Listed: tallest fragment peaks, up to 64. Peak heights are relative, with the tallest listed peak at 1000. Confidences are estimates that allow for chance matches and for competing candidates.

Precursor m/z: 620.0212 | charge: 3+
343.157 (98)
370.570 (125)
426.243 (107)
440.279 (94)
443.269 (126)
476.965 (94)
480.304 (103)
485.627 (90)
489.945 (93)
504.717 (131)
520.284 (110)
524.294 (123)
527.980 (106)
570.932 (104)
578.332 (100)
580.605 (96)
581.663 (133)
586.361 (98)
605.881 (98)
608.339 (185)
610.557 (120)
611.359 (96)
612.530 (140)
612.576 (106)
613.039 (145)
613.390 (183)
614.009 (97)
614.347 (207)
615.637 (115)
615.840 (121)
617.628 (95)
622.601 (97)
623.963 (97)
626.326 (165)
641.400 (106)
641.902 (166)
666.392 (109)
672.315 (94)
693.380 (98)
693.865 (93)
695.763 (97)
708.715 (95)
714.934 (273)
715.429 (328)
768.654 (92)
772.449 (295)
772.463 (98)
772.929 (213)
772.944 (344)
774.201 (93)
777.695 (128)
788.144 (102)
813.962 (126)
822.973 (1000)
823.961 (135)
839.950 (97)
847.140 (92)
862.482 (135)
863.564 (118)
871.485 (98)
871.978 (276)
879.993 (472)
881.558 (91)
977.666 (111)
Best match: VNTDFAFSLYKKLALK
Probability: 0.90
PTMs: none; Molecular formula: C89H140N20O23; Theoretical neutral mass: 1857.0400 Da; Bonds covered: 7 of 15; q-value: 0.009; Protein match: Serine protease inhibitor A3K (Serpina3k, P07759); Residues: 51-66
Peak identities:
  605.881 y10^2
  614.347 parent-NH3^3
  641.400 y11^2
  641.902 y11^2+i
  714.934 y12^2
  772.449 y13^2
  772.944 y13^2+i
  813.962 y14-H2O^2
  822.973 y14^2
  863.564 y7
  871.485 y15-NH3^2
  879.993 y15^2

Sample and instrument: The sample comes from Mus musculus. Experimental condition: material: liver; extract: endogenous peptide extract. No protease step here; the peptides were measured undigested. The mass spectrometer was timsTOF HT.